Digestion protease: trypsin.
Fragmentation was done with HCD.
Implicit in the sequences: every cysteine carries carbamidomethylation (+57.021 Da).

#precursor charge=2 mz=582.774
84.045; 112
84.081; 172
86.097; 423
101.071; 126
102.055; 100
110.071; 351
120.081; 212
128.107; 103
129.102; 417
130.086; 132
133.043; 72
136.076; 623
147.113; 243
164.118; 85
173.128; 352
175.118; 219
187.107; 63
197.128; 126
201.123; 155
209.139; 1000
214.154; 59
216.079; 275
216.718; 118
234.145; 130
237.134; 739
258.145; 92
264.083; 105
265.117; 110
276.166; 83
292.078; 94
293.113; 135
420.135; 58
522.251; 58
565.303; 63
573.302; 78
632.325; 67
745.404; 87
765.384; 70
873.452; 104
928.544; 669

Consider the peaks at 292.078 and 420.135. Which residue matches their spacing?
gap=128.057; residue=glutamine (Q); residue mass=128.059

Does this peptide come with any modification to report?
None.

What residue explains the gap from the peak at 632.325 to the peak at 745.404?
Observed 113.079, residue mass 113.084, matched to leucine or isoleucine (L/I).

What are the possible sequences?
CMQLDLEQK
Match confidence: 0.99

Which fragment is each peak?
84.045 Imm-E-18 | 84.081 Imm-K-17 | 86.097 Imm-L/I | 101.071 Imm-Q | 102.055 Imm-E | 129.102 y1-18 | 130.086 y1-17 | 133.043 a1 | 147.113 y1 | 258.145 y2-17 | 264.083 a2 | 292.078 b2 | 420.135 b3 | 632.325 y5 | 745.404 y6

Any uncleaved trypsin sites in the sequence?
No site was missed.

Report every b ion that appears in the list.
b2 and b3.

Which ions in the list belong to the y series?
y1, y5 and y6.

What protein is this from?
Tripartite motif-containing protein 16 (Trim16, Q99PP9), residues 170 to 178.